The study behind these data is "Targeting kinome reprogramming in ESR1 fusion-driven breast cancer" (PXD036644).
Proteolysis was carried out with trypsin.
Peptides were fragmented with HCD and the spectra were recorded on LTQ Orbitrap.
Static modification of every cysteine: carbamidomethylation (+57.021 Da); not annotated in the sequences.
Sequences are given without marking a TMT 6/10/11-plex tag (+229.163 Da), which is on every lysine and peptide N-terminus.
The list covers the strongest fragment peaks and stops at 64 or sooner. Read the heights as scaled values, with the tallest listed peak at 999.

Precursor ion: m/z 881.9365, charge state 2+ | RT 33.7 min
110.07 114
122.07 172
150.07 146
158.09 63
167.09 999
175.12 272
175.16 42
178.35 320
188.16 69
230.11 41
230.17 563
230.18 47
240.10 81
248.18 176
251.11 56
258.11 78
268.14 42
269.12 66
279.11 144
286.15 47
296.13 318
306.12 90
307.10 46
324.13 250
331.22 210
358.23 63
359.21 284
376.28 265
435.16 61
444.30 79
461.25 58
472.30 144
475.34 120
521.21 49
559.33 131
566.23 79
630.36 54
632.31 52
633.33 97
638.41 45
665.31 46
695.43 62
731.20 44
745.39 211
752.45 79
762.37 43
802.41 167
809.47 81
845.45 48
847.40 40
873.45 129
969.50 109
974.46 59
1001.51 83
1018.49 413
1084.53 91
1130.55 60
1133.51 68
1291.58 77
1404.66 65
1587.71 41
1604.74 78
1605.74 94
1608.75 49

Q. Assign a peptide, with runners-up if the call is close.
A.
1) ELSADGAQEATGTQR (very strong)

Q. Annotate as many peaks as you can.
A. 158.09 = y1-NH3 | 175.12 = y1 | 230.11 = int ATG | 230.17 = cleaved tag | 286.15 = y2-NH3 | 331.22 = a1 | 359.21 = b1 | 444.30 = a2 | 461.25 = y4 | 472.30 = b2 | 559.33 = b3 | 630.36 = b4 | 633.33 = y6 | 745.39 = b5 | 762.37 = y7 | 802.41 = b6 | 845.45 = a7 | 873.45 = b7 | 1001.51 = b8 | 1018.49 = y10 | 1130.55 = b9 | 1133.51 = y11 | 1291.58 = y13 | 1404.66 = y14

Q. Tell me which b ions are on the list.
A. b1, b2, b3, b4, b5, b6, b7, b8 and b9.